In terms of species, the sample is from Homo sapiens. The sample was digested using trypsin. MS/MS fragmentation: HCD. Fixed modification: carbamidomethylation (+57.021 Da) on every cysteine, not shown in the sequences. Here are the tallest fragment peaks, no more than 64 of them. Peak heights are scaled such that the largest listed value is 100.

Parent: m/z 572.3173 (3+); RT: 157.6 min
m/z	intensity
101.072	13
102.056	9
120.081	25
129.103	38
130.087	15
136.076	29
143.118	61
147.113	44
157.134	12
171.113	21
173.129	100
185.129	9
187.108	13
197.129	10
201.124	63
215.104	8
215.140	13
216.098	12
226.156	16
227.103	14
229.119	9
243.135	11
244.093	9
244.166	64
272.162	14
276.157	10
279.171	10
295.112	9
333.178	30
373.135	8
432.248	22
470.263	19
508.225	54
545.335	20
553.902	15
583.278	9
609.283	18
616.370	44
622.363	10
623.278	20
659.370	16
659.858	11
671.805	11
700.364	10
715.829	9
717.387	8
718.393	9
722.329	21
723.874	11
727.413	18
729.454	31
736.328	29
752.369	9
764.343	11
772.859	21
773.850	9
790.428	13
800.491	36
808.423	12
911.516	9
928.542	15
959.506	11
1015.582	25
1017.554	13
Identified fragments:
* 147.113 = y1 +K
* 276.157 = y2 +E
* 333.178 = y3 +G
* 432.248 = y4 +V
* 545.335 = y5 +L
* 616.370 = y6 +A
* 729.454 = y7 +L
* 800.491 = y8 +A
* 928.542 = y9 +Q
* 1015.582 = y10 +S
* 201.124 = b2 +SL
* 272.162 = b3 +A
* 700.364 = b8
* 129.103 = y1-H2O
* 130.087 = y1-NH3
* 911.516 = y9-NH3
* 173.129 = a2
* 244.166 = a3
* 157.134 = int. LA-CO
* 185.129 = int. LA
* 187.108 = int. VS
* 216.098 = int. SQ
* 101.072 = imm Q
* 102.056 = imm E
Possible sequences: {"SLATGGNVSQALALVGEK": "99%"}
Molecular formula: C73H127N21O26
Precursor mass error: +2.3 ppm
Explained intensity: 51%
Backbone bonds with an ion: 12 of 17
Protein match: Vacuolar protein sorting-associated protein 8 homolog (VPS8, Q8N3P4)
Order taken from the database: S1-L2, T4-V8